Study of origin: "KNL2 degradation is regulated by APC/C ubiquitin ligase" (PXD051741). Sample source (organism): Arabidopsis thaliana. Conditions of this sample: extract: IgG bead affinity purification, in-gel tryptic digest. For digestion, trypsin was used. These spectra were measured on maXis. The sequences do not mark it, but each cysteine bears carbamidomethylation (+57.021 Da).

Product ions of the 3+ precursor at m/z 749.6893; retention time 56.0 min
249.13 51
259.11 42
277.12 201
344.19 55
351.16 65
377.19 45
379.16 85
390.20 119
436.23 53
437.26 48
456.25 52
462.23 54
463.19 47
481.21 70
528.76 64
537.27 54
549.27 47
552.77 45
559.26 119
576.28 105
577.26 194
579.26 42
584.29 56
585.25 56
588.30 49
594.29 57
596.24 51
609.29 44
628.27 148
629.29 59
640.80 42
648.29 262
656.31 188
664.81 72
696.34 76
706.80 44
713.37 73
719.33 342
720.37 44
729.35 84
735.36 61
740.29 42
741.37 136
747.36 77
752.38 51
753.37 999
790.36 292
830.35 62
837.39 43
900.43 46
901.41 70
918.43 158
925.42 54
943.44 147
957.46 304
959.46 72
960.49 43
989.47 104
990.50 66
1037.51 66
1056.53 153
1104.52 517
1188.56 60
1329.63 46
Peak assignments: 462.23 y4, 577.26 y5, 648.29 y6, 719.33 y7, 790.36 y8, 918.43 y9, 989.47 y10, 729.35 b7, 943.44 b9, 1056.53 b10, 1329.63 b13, 900.43 y9-H2O, 901.41 y9-NH3, 957.46 y19-H2O 2+, 925.42 b9-H2O
Match: ISDGDLQDVLMAAQAAADSAER, probability 90%
Calculated monoisotopic mass: 2246.0485 Da
Explained intensity: 33%
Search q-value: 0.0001
Measured neutral mass: 2246.046 Da